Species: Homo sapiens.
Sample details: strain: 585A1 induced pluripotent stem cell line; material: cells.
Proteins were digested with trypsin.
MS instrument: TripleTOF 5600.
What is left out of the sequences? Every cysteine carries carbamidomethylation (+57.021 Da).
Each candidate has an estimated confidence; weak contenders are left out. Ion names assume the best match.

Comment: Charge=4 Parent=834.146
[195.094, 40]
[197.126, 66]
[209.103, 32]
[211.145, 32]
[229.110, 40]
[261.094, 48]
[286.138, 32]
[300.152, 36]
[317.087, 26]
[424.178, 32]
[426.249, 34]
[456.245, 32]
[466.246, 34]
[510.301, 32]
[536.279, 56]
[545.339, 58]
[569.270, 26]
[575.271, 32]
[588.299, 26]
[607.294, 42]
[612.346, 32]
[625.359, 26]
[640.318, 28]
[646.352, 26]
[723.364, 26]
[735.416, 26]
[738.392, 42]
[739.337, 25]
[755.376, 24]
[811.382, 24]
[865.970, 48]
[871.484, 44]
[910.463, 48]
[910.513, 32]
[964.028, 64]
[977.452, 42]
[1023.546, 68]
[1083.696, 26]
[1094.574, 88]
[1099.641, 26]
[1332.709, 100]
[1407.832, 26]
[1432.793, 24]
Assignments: y4 at 536.279, y6 at 738.392, y8 at 910.463, y9 at 1023.546, y10 at 1094.574, y12 at 1332.709, y16++ at 865.970, y18++ at 964.028, b2 at 261.094
Call: METYCSSGSTDTSPVIDAVTHALTATTPYTR, probability 90%
Modifications: only the fixed ones
Elemental formula: C140H221N37O53S2
Monoisotopic mass: 3332.5177 Da
Bonds covered: 9 of 30
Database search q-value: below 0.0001
Source protein: D-beta-hydroxybutyrate dehydrogenase, mitochondrial (BDH1, Q02338)
Position in protein: 284-314